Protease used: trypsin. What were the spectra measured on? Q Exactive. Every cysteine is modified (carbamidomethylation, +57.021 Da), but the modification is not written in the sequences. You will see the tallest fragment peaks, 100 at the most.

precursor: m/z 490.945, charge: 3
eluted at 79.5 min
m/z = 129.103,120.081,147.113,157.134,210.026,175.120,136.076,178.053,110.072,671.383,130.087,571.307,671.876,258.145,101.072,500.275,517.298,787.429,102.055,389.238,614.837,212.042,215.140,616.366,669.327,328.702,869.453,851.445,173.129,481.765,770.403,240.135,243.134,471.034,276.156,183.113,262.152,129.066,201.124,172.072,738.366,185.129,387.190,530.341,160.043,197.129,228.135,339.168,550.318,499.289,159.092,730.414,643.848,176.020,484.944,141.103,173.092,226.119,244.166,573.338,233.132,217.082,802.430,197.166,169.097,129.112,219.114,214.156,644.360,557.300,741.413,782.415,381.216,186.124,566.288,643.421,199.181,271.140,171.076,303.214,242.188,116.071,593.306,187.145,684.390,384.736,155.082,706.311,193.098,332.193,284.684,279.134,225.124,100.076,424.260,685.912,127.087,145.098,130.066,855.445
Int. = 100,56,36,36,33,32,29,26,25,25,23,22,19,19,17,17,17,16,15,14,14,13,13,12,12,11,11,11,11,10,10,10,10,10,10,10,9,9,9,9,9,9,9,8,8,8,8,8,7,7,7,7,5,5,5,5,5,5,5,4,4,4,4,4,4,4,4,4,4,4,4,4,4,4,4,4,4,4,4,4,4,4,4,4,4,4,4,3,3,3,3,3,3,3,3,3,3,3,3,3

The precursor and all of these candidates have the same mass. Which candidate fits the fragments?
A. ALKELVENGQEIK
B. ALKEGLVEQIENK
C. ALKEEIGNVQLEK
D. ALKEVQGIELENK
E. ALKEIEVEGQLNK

ALKEEIGNVQLEK (C). The matched b and y ions number 5 for A, 4 for B, 13 for C, 4 for D and 5 for E.

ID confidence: confident, 99%
Interpreted peaks: Imm-Q at 101.072, Imm-E at 102.055, y1-H2O at 129.103, y2-NH3^2+ at 130.066, y1-NH3 at 130.087, y1 at 147.113, a2 at 157.134, b2 at 185.129, y2-H2O at 258.145, int GNV at 271.140, y2 at 276.156, int KEE at 387.190, y3 at 389.238, b4-H2O at 424.260, parent-H2O^3+ at 484.944, y4-H2O at 499.289, y4-NH3 at 500.275, y4 at 517.298, b5 at 571.307, y5 at 616.366, y11^2+ at 643.848, b6 at 684.390, y6 at 730.414, b7 at 741.413, y7-NH3 at 770.403, y7 at 787.429, b8 at 855.445